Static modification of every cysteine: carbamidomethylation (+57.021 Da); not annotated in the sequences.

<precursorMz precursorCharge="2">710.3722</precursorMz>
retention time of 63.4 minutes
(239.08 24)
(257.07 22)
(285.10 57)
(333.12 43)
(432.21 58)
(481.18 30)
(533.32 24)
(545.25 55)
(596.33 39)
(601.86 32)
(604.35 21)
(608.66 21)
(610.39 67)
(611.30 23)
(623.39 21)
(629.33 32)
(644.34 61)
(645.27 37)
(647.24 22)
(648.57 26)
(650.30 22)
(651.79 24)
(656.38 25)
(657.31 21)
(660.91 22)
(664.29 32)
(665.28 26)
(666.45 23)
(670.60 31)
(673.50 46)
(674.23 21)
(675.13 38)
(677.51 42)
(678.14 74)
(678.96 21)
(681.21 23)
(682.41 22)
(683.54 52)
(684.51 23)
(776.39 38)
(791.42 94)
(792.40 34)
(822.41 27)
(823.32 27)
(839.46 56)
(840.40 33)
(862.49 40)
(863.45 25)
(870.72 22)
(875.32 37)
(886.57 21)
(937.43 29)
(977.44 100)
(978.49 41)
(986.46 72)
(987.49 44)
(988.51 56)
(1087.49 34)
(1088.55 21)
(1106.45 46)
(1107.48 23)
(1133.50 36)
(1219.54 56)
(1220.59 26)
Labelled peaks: 333.12 [y3], 432.21 [y4], 545.25 [y5], 644.34 [y6], 791.42 [y7], 862.49 [y8], 977.44 [y9], 1106.45 [y10], 1219.54 [y11], 610.39 [y11 2+], 629.33 [b6], 776.39 [b7], 875.32 [b8], 988.51 [b9], 1087.49 [b10], 792.40 [y7 13C], 863.45 [y8 13C], 978.49 [y9 13C], 1107.48 [y10 13C], 1220.59 [y11 13C]
Peptide call: AELEDAFVLVS(+27.99)AK
Posterior probability: 90%
PTMs: formylation on S11 | Chemical formula: C64H102N14O22 | Share of listed intensity explained: 41% | Bond coverage: 9 of 12 | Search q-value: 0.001 | Stretches of unproven order: A1-E2, S11-K13

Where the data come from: Taxonomy: Trypanosoma cruzi Dm28c. The digest was prepared with trypsin. Spectra were acquired on LTQ Orbitrap XL ETD. Fragment tolerance: 0.5 m/z.